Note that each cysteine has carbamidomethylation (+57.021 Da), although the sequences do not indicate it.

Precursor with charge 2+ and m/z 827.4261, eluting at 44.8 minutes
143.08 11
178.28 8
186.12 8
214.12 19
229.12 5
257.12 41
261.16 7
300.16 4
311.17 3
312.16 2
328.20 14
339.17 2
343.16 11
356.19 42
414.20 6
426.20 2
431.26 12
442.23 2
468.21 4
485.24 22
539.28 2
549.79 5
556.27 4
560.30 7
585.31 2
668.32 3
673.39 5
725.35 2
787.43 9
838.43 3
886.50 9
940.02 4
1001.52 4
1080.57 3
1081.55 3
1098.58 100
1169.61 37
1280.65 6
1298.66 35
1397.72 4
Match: [+43.0058]-VNVEAPDVNLEGLGGK - fair, 80%
Fragment annotation: 1098.58 y_11; 356.19 b_3; 257.12 b_2; 1169.61 y_12; 1298.66 y_13; 485.24 b_4; 214.12 internal-NV; 328.20 a_3; 431.26 y_5; 343.16 internal-NVE; 143.08 b_1; 787.43 y_8; 886.50 y_9; 186.12 y_2-H2O; 560.30 y_6; 261.16 y_3; 1280.65 y_13-H2O; 414.20 internal-NVEA; 549.79 y_11^2; 673.39 y_7; 229.12 internal-VE; 300.16 internal-VEA; 1001.52 y_10; 468.21 b_4-NH3; 1397.72 y_14; 556.27 b_5; 1080.57 y_11-H2O; 668.32 internal-PDVNLE; 1081.55 y_11-NH3; 539.28 internal-PDVNL; 426.20 internal-PDVN; 442.23 internal-DVNL; 312.16 internal-PDV; 585.31 y_12^2; 339.17 b_3-NH3

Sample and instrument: Species listed for the study: Homo sapiens and Mus musculus. Sample conditions: genotype: JMJD5 wild type. Digestion of the proteins employed trypsin. The mass spectrometer used was Orbitrap Fusion Lumos, with HCD as the fragmentation method.